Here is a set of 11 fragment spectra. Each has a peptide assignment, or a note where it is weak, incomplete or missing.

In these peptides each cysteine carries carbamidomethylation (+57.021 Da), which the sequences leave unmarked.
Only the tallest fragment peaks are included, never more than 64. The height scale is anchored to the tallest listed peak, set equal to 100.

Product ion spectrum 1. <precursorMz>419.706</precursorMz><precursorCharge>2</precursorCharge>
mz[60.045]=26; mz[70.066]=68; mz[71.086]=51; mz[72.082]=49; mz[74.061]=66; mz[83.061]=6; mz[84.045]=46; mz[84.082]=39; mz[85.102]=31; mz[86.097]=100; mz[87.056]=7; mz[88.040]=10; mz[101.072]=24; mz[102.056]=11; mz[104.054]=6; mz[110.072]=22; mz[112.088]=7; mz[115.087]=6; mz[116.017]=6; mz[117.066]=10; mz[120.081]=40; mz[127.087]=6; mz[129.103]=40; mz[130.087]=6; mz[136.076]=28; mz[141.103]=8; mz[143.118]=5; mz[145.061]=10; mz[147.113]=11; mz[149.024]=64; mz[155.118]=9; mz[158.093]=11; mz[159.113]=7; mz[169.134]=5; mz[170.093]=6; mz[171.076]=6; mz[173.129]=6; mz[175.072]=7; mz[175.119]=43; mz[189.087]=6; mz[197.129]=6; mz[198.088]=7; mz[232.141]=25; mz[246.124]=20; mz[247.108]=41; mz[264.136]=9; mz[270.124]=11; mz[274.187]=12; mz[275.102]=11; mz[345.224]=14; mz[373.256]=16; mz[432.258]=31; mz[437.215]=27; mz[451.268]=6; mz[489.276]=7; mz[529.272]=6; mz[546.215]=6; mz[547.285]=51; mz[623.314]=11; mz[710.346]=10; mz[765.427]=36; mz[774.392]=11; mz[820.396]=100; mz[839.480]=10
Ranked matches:
#1 QYDSLGR - 95%
Elemental formula: C35H55N11O13; Theoretical neutral mass: 837.3981 Da; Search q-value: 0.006; Neutral mass: 837.397 Da
Ions assigned:
86.10,L/I immonium
547.29,y5
84.05,Q-17 immonium
175.12,y1
432.26,y4
136.08,Y immonium
60.05,S immonium
232.14,y2
101.07,a1
345.22,y3
275.10,b2-17
158.09,y1-17
88.04,D immonium
710.35,y6
264.14,a2
112.09,R-17 immonium
529.27,y5-18

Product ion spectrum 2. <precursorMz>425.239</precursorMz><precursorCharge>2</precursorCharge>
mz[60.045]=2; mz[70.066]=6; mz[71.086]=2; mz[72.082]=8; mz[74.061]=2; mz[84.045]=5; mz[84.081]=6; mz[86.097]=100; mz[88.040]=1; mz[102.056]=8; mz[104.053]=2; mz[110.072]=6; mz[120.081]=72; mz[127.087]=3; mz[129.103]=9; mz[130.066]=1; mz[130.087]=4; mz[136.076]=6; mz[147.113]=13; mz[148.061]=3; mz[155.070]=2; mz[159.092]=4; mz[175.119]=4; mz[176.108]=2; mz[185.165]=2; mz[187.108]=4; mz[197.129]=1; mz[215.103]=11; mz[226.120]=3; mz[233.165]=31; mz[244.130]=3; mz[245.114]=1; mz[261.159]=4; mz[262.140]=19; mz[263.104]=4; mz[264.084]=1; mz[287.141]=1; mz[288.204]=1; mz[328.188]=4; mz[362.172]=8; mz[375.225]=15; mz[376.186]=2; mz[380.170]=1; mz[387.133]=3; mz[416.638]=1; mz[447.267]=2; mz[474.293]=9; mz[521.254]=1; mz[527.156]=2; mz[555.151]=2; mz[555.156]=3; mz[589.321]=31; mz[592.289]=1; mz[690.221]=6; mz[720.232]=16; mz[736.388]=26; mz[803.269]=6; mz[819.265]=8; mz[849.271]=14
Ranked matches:
#1 LFDVLDK - 95%
Elemental formula: C40H64N8O12; Theoretical neutral mass: 848.4644 Da; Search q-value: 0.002; Neutral mass: 848.463 Da
Ions assigned:
86.10,L/I immonium
120.08,F immonium
589.32,y5
233.17,a2
736.39,y6
262.14,y2
375.23,y3
147.11,y1
215.10,internal-DV
474.29,y4
129.10,y1-18
72.08,V immonium
362.17,internal-FDV
84.08,K-17 immonium
261.16,b2
187.11,internal-DV-28
130.09,y1-17
328.19,internal-DVL
263.10,internal-FD
244.13,y2-18
376.19,b3
88.04,D immonium
245.11,y2-17

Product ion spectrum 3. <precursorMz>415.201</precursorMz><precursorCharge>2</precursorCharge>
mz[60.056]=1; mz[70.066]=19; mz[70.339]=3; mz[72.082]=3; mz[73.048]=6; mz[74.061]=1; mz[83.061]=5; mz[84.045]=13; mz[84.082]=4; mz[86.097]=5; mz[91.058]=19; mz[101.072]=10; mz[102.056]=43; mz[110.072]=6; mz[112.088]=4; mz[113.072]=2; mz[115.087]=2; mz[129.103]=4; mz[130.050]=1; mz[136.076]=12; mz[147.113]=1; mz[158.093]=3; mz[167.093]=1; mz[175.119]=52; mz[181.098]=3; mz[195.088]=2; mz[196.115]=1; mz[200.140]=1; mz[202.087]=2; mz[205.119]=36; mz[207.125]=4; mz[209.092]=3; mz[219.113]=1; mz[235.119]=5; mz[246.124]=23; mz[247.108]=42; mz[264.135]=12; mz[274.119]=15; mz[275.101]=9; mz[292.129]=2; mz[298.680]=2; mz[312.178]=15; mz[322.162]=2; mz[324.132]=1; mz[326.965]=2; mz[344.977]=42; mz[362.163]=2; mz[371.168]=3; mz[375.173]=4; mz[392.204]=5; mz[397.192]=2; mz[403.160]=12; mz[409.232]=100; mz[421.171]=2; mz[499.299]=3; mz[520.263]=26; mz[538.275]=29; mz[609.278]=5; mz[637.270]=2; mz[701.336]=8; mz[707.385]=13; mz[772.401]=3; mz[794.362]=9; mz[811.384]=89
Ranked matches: unknown
Neutral mass: 828.387 Da

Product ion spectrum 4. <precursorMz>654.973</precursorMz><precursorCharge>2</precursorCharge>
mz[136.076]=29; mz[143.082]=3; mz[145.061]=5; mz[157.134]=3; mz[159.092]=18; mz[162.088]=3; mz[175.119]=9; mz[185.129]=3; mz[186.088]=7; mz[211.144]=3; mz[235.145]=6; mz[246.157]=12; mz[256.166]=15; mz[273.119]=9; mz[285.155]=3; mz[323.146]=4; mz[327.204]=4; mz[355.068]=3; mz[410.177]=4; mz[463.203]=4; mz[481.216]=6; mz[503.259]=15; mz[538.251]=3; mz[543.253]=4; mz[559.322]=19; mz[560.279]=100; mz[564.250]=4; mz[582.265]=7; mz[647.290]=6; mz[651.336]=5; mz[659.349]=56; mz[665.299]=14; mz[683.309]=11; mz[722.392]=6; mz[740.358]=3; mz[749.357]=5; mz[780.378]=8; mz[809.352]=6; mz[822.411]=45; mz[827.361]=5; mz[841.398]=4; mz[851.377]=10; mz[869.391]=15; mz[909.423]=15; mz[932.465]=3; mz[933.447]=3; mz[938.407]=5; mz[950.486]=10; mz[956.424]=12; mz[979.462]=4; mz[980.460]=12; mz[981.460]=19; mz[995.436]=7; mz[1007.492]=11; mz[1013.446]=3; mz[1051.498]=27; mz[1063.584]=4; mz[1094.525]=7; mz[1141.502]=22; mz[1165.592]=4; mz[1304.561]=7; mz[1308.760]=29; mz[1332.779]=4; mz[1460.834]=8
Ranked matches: no confident match
Neutral mass: 1307.931 Da

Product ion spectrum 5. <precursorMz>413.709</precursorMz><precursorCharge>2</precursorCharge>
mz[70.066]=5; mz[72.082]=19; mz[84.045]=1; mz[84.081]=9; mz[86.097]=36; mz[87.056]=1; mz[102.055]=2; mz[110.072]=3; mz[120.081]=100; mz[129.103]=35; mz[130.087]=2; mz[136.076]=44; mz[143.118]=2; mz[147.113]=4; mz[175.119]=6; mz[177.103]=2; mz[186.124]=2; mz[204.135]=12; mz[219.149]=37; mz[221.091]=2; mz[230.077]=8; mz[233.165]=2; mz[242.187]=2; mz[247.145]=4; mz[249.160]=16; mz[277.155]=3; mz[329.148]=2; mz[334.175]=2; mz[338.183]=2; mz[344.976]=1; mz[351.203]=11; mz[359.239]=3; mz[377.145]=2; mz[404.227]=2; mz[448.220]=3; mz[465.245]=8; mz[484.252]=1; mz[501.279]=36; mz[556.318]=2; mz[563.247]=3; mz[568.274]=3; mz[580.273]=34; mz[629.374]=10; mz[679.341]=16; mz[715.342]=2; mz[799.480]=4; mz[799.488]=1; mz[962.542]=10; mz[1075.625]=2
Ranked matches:
#1 FVDNFGK - 98%
Elemental formula: C39H55N9O11; Theoretical neutral mass: 825.4021 Da; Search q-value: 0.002; Neutral mass: 825.403 Da
Ions assigned:
120.08,F immonium
219.15,a2
129.10,y1-18
580.27,y5
72.08,V immonium
679.34,y6
204.14,y2
351.20,y3
84.08,K-17 immonium
230.08,internal-DN
465.25,y4
147.11,y1
247.15,b2
448.22,y4-17
563.25,y5-17
329.15,internal-VDN
186.12,y2-18
130.09,y1-17
334.18,a3
377.15,internal-DNF
87.06,N immonium

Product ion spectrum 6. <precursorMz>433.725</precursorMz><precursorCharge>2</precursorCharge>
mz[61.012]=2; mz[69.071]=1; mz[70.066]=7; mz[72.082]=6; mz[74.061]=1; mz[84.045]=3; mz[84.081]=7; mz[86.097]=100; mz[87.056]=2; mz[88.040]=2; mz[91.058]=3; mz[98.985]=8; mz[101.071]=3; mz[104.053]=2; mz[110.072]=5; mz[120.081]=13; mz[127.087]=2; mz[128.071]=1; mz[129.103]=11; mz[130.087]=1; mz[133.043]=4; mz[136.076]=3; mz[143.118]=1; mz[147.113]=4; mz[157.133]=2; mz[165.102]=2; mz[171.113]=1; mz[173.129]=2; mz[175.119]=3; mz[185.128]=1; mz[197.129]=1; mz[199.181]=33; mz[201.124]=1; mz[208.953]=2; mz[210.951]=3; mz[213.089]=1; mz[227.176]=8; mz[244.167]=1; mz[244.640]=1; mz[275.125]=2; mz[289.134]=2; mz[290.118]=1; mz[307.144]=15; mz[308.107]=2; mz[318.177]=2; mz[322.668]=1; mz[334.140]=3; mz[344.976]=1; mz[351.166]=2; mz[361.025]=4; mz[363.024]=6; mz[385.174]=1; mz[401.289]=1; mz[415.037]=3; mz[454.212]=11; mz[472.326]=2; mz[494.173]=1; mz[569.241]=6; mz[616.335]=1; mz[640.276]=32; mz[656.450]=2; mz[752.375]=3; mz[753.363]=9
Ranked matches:
#1 LLADFCK - 98%
Elemental formula: C39H63N9O11S; Theoretical neutral mass: 865.4368 Da; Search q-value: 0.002; Neutral mass: 865.435 Da
Ions assigned:
86.10,L/I immonium
199.18,a2
640.28,y5
307.14,y2
120.08,F immonium
454.21,y3
129.10,y1-18
753.36,y6
227.18,b2
84.08,K-17 immonium
569.24,y4
133.04,C(cam) immonium
147.11,y1
334.14,internal-ADF
308.11,internal-FC
88.04,D immonium
157.13,internal-LA-28
289.13,y2-18
185.13,internal-LA
130.09,y1-17
290.12,y2-17
494.17,internal-ADFC

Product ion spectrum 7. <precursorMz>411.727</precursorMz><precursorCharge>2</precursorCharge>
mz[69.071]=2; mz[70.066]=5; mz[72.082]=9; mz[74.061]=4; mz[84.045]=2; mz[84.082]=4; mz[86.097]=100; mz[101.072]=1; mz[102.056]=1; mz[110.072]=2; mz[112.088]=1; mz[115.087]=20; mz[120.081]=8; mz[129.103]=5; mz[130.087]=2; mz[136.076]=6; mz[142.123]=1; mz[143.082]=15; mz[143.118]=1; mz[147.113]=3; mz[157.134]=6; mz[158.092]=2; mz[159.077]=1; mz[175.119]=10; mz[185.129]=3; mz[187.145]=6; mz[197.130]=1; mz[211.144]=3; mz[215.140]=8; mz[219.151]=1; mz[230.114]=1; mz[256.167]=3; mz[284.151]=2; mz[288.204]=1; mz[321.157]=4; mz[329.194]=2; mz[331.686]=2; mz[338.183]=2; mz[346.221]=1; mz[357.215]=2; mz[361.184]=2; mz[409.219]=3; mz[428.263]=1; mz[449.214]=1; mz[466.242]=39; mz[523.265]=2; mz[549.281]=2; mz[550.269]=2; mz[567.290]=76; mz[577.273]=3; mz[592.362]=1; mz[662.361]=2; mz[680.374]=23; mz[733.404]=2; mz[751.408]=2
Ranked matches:
#1 AAITGAYR - 98%
Elemental formula: C36H59N11O11; Theoretical neutral mass: 821.4396 Da; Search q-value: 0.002; Neutral mass: 821.439 Da
Ions assigned:
86.10,L/I immonium
567.29,y5
466.24,y4
680.37,y6
115.09,a2
143.08,b2
175.12,y1
215.14,internal-IT
157.13,internal-AI-28
136.08,Y immonium
187.15,internal-IT-28
74.06,T immonium
321.16,y2-17
256.17,b3
409.22,y3
185.13,internal-AI
550.27,y5-17
733.40,y7-18
549.28,y5-18
751.41,y7
331.69,y6-18(2+)
338.18,y2
158.09,y1-17
284.15,y5(2+)
662.36,y6-18
357.22,b4
197.13,internal-IT-18
112.09,R-17 immonium
230.11,internal-TGA
159.08,internal-TG
449.21,y4-17

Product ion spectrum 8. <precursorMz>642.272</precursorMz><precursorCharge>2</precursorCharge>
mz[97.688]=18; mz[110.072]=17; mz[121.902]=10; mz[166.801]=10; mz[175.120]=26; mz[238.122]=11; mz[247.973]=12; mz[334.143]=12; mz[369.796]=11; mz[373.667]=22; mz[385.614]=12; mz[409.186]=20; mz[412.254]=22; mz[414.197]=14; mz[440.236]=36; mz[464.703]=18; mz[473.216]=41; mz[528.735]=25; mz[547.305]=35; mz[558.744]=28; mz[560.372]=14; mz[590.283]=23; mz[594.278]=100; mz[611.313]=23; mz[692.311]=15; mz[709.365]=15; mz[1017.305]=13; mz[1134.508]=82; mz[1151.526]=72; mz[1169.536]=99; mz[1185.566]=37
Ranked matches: no peptide assigned
Neutral mass: 1282.529 Da

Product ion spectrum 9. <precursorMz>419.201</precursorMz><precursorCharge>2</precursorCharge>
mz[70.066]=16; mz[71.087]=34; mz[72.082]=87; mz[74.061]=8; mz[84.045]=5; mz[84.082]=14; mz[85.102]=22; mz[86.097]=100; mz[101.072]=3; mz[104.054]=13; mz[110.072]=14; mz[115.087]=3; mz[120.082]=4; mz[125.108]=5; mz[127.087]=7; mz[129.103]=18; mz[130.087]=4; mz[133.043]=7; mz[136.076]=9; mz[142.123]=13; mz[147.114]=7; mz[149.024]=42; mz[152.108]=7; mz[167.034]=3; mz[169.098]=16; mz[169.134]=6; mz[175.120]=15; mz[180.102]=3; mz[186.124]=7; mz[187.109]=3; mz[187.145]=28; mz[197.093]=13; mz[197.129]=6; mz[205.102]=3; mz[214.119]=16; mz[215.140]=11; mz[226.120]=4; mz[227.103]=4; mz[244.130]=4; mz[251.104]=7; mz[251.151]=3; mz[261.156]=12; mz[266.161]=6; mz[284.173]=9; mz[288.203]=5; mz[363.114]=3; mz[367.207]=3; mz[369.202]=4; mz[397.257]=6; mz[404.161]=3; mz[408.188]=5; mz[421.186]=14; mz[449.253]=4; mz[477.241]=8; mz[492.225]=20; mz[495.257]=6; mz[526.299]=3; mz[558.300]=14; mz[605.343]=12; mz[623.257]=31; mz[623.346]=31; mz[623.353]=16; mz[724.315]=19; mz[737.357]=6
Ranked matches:
#1 LTMACNK - 98%
Elemental formula: C33H60N10O11S2; Theoretical neutral mass: 836.3884 Da; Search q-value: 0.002; Neutral mass: 836.387 Da
Ions assigned:
86.10,L/I immonium
187.15,a2
492.23,y4
724.32,y6
129.10,y1-18
84.08,K-17 immonium
421.19,y3
104.05,M immonium
261.16,y2
215.14,b2
74.06,T immonium
133.04,C(cam) immonium
147.11,y1
197.13,b2-18
244.13,y2-17
130.09,y1-17
363.11,internal-MAC
404.16,y3-17

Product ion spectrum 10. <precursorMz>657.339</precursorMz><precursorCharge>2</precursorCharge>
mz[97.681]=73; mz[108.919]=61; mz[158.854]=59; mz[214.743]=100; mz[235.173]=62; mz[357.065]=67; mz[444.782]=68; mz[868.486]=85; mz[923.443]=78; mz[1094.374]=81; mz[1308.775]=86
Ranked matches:
#1 VGDSSQETHLIK - 50%
Neutral mass: 1312.663 Da
Ions assigned:
868.49,y7

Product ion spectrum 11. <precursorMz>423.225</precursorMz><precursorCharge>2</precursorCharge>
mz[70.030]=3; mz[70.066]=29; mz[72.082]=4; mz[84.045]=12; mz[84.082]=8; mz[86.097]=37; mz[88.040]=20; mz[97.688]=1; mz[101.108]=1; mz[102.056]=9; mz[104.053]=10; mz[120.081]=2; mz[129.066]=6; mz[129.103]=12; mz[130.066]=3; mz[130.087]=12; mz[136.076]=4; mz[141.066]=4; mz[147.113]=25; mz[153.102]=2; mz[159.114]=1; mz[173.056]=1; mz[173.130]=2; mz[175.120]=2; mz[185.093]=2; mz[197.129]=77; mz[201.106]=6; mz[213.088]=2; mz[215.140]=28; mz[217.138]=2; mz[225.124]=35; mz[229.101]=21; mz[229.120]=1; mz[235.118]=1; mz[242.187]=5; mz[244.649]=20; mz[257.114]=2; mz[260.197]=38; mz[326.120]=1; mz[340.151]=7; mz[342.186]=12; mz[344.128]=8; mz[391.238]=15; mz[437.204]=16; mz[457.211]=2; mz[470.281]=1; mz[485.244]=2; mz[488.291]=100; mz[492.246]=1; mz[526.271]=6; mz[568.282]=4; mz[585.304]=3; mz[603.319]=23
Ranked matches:
#1 ELDPMLK - 95%
Elemental formula: C37H64N8O12S; Theoretical neutral mass: 844.4364 Da; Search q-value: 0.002; Neutral mass: 844.435 Da
Ions assigned:
488.29,y4
260.20,y2
86.10,L/I immonium
225.12,b2-18
70.07,P immonium
215.14,a2
147.11,y1
603.32,y5
229.10,internal-PM
88.04,D immonium
244.65,y4(2+)
437.20,b4-18
391.24,y3
130.09,y1-17
342.19,internal-PML
129.10,y1-18
84.05,E-18 immonium
104.05,M immonium
102.06,a1
84.08,K-17 immonium
344.13,internal-DPM
340.15,b3-18
201.11,internal-PM-28
242.19,y2-18
585.30,y5-18
457.21,internal-LDPM
185.09,internal-DP-28
213.09,internal-DP
229.12,internal-LD
470.28,y4-18
101.11,K immonium

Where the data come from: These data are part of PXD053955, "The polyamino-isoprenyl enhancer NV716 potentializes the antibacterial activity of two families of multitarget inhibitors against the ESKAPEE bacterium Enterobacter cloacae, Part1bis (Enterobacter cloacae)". This one is from Enterobacter cloacae. Protein cleavage by trypsin. Spectra from Q Exactive Plus. These are deconvoluted peaks, so an ion of higher charge, the precursor included, can appear at its 1+ m/z.